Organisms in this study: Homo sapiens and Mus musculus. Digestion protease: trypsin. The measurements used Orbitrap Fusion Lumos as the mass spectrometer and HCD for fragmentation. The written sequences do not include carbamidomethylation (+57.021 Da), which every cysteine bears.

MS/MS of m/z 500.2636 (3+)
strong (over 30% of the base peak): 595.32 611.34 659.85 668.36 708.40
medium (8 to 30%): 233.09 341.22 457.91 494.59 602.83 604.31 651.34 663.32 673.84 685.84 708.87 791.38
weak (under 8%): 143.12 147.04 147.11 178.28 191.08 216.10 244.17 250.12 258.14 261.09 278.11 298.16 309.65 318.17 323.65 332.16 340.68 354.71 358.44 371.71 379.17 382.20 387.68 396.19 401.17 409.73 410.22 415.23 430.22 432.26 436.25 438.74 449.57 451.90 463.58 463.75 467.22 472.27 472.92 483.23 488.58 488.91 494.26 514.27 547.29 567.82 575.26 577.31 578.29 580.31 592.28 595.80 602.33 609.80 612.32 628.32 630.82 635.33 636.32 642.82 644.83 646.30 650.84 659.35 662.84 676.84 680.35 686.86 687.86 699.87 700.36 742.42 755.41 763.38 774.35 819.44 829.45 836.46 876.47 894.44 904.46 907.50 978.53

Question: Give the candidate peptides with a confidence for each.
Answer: YNSRAAQLYREK
Confidence: 99%
Next best: none

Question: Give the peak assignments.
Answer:
y1 147.11
a2 250.12
y2-H2O 258.14
b2-NH3 261.09
b2 278.11
y4++ 298.16
b6-NH3++ 323.65
b6++ 332.16
y5++ 354.71
b7-NH3++ 387.68
b7++ 396.19
y6-H2O++ 409.73
y6-NH3++ 410.22
y3-NH3 415.23
y3 432.26
prec-H2O+++ 494.26
prec-NH3+++ 494.59
y9++ 567.82
b5-NH3 575.26
y4-H2O 577.31
y4-NH3 578.29
b5 592.28
y4 595.32
y10-H2O++ 602.33
y10-NH3++ 602.83
y10++ 611.34
b10++ 612.32
a6 635.33
b6-NH3 646.30
y11-H2O++ 659.35
y11-NH3++ 659.85
b6 663.32
y11++ 668.36
b11++ 676.84
y5 708.40
a7 763.38
b7-NH3 774.35
b7 791.38
y6-NH3 819.44
y6 836.46
a8 876.47
b8 904.46
y7 907.50
y8 978.53

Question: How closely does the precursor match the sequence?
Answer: The error is +0.1 ppm relative to the theoretical m/z of 500.2636.

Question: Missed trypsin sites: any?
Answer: Count: 2. Location: after R4 and R10.